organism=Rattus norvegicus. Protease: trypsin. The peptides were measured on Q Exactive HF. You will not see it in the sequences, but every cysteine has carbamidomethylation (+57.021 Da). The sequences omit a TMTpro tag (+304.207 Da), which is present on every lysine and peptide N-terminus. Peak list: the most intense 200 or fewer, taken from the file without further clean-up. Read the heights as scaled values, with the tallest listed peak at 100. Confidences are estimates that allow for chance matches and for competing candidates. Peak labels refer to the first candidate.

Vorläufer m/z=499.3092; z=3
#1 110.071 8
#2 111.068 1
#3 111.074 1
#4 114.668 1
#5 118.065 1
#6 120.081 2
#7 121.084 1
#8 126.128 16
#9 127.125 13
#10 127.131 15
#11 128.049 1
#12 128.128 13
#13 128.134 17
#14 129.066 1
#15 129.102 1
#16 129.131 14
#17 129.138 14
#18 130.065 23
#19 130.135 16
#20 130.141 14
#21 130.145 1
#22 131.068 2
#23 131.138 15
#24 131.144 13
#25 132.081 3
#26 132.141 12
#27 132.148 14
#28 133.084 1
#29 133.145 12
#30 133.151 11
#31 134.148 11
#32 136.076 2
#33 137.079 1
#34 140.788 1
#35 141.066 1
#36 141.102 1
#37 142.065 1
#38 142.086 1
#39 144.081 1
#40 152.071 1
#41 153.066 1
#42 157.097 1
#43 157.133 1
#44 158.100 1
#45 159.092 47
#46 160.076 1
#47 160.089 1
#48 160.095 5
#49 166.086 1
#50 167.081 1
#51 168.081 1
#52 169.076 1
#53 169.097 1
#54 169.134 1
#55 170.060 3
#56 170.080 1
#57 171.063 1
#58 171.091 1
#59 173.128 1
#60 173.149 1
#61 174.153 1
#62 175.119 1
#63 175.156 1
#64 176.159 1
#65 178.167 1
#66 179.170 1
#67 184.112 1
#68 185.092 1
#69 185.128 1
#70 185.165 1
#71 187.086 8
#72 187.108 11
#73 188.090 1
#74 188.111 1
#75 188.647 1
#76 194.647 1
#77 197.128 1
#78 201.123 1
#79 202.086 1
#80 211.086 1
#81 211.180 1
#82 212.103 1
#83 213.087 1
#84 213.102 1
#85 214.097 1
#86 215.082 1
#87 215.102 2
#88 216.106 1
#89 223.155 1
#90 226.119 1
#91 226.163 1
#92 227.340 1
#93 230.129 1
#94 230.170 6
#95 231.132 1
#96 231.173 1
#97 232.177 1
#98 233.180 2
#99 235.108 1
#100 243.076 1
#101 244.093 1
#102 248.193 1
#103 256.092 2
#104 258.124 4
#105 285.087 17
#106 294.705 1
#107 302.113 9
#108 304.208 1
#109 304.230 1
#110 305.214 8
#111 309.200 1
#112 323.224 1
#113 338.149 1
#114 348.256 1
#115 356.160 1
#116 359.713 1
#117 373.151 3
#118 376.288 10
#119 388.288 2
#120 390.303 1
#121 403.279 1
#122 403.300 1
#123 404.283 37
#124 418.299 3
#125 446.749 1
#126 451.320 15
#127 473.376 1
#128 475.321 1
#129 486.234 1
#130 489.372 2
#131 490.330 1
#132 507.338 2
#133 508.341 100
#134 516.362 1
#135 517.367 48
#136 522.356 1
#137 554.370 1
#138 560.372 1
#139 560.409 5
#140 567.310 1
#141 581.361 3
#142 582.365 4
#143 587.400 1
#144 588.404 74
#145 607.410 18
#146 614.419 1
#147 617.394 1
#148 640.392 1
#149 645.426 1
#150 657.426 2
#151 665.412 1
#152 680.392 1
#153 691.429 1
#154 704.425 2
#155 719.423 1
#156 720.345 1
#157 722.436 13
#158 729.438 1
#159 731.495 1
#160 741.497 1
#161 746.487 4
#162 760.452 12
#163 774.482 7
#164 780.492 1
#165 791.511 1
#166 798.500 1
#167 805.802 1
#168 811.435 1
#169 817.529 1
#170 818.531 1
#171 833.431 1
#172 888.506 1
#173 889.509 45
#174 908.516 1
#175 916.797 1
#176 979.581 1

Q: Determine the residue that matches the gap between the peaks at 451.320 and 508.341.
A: The two peaks differ by 57.021; this matches glycine (G), residue mass 57.021.

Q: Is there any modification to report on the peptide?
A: No reportable modification.

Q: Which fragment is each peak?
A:
y1 +K	451.320
y1++	226.163
y2 +G	508.341
y3 +V	607.410
y3++	304.208
y4 +D	722.436
y5 +W	908.516
b1 +V	404.283
b2 +L	517.367
b3 +A	588.404
b4 +W	774.482
b5 +D	889.509
y2-H2O	490.330
y4-H2O	704.425
a1	376.288
a2	489.372
a3	560.409
a4	746.487
int(VG-CO)	129.102
int(VG)	157.097
int(LA-CO)	157.133
int(LA)	185.128
int(DV-CO)	187.108
int(DV)	215.102
int(AW-CO)	230.129
int(AW)	258.124
int(WD)	302.113
int(AWD)	373.151
int(LAWD)	486.234
imm W	159.092
cleaved tag	305.214
tag reporter	126.128
tag reporter	127.125
tag reporter	127.131
tag reporter	128.128
tag reporter	128.134
tag reporter	129.131
tag reporter	129.138
tag reporter	130.135
tag reporter	130.141
tag reporter	130.145
tag reporter	131.138
tag reporter	131.144
tag reporter	132.141
tag reporter	132.148
tag reporter	133.145
tag reporter	133.151
tag reporter	134.148
int(VG) isotope	158.100
imm W isotope	160.095
int(DV-CO) isotope	188.111
int(DV) isotope	216.106
int(AW-CO) isotope	231.132

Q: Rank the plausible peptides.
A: VLAWDVGK (almost certain, 99%)

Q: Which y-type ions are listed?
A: y1, y2, y3, y4 and y5.